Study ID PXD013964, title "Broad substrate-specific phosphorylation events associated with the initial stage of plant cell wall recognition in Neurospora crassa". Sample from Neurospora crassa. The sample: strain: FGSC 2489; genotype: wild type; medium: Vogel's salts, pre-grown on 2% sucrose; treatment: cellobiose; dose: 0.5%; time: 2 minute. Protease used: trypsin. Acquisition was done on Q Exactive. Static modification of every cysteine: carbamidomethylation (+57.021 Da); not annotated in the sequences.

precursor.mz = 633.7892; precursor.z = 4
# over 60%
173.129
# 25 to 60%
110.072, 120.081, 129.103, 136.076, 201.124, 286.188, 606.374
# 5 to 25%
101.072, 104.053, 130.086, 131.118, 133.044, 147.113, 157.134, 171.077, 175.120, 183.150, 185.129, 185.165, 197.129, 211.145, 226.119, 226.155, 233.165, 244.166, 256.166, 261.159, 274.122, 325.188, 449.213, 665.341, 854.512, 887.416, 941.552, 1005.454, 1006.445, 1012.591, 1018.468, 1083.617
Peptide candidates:
- SLLCTMTGHNHYVMCAQFHPK | good, 90%
Matched intensity: 54% | Bond coverage: 5 of 20 | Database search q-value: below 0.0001 | Protein: Coatomer subunit alpha (NCU10066, Q7S028) | Residues: 132-152 | Order not shown by the fragments: S1-L2, L3-V13, C15-H19
Annotated peaks: 147.113 y1 | 244.166 y2 | 887.416 y7 | 1018.468 y8 | 201.124 b2 | 129.103 y1-18 | 130.086 y1-17 | 226.155 y2-18 | 173.129 a2 | 274.122 int(LC) | 101.072 imm(Q) | 104.053 imm(M) | 110.072 imm(H) | 120.081 imm(F) | 133.044 imm(C(cam)) | 136.076 imm(Y)